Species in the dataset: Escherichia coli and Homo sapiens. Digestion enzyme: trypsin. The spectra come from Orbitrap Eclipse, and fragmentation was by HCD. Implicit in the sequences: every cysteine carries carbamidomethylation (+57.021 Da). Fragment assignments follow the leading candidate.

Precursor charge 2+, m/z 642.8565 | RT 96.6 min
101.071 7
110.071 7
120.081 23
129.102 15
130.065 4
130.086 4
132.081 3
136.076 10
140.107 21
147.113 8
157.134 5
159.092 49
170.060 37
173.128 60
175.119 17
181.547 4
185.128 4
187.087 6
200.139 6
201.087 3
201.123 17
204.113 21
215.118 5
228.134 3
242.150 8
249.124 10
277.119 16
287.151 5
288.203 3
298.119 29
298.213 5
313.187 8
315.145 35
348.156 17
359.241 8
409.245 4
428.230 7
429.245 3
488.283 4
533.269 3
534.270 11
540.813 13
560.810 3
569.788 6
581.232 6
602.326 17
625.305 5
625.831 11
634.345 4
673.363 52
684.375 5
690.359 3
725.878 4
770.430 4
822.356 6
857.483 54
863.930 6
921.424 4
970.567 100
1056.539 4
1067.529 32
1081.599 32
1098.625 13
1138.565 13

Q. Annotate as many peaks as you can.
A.
imm Q: 101.071
int(AL-CO): 157.134
imm W: 159.092
y1: 175.119
int(AL): 185.128
int(EA): 201.087
int(QL): 242.150
a2: 287.151
y2: 288.203
b2-NH3: 298.119
int(LK[Propionyl]): 298.213
b2: 315.145
y3: 359.241
b3: 428.230
y7++: 429.245
y4: 488.283
y9-H2O++: 540.813
y5: 602.326
prec-NH3++: 634.345
y6: 673.363
y7: 857.483
y8: 970.567
y9-NH3: 1081.599
y9: 1098.625

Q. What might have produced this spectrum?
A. WQLK[Propionyl]ANEALR
Confidence: 90%